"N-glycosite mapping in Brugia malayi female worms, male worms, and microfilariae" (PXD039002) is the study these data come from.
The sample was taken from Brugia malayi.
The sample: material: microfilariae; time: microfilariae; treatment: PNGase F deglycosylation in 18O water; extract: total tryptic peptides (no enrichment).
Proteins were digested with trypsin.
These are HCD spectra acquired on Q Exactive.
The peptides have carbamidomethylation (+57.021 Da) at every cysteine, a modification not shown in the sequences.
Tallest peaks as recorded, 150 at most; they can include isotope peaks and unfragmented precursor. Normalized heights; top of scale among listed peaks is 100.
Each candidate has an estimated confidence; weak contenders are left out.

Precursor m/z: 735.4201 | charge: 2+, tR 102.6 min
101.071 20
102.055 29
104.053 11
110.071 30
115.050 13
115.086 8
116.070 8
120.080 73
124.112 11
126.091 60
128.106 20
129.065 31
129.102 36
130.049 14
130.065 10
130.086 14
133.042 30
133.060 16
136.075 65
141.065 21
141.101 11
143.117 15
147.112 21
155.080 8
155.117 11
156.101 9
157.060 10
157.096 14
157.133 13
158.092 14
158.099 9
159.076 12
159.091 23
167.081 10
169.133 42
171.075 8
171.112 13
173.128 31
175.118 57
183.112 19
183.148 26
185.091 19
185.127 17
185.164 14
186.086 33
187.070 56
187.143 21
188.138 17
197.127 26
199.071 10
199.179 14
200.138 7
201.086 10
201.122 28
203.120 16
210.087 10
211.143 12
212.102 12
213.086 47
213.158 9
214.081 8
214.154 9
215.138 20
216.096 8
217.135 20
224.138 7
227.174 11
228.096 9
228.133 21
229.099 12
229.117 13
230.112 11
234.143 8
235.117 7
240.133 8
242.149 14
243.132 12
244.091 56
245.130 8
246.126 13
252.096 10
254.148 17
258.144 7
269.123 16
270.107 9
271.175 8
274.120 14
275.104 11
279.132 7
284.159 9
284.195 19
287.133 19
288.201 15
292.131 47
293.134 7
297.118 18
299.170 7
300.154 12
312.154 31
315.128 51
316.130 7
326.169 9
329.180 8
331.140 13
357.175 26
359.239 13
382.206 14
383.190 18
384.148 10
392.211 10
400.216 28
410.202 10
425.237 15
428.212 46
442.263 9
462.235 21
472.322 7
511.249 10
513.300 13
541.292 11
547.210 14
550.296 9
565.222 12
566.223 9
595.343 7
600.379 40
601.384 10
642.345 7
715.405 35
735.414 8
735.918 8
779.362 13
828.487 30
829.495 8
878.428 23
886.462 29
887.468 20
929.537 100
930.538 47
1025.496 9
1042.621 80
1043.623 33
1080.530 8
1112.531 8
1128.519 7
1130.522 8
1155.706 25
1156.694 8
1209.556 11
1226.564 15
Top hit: AGGEIITLDQLALR
Probability correct: 99%
Could also be: none found
Calculated monoisotopic mass: 1468.8249 Da; Error: +0.5 ppm; Bond coverage: 12 of 13; From protein: Large ribosomal subunit protein eL18 (Bma-rpl-18, A0A1I9G167); Residues the ladder does not order: A1-G2
Peak assignments:
* 175.118 = y(1)
* 288.201 = y(2)
* 359.239 = y(3)
* 472.322 = y(4)
* 600.379 = y(5)
* 715.405 = y(6)
* 828.487 = y(7)
* 929.537 = y(8)
* 1042.621 = y(9)
* 1155.706 = y(10)
* 129.065 = b(2)
* 186.086 = b(3)
* 315.128 = b(4)
* 428.212 = b(5)
* 541.292 = b(6)
* 642.345 = b(7)
* 271.175 = y(2)-NH3
* 513.300 = y(9)-NH3(2+)
* 297.118 = b(4)-H2O
* 410.202 = b(5)-H2O
* 101.071 = a(2)
* 158.092 = a(3)
* 287.133 = a(4)
* 400.216 = a(5)
* 735.414 = p(2+)
* 244.091 = int. GGE
* 300.154 = int. GEI
* 357.175 = int. LDQ
* 102.055 = immonium E
* 316.130 = b(4) isotope
* 601.384 = y(5) isotope
* 735.918 = p(2+) isotope
* 829.495 = y(7) isotope
* 930.538 = y(8) isotope
* 1043.623 = y(9) isotope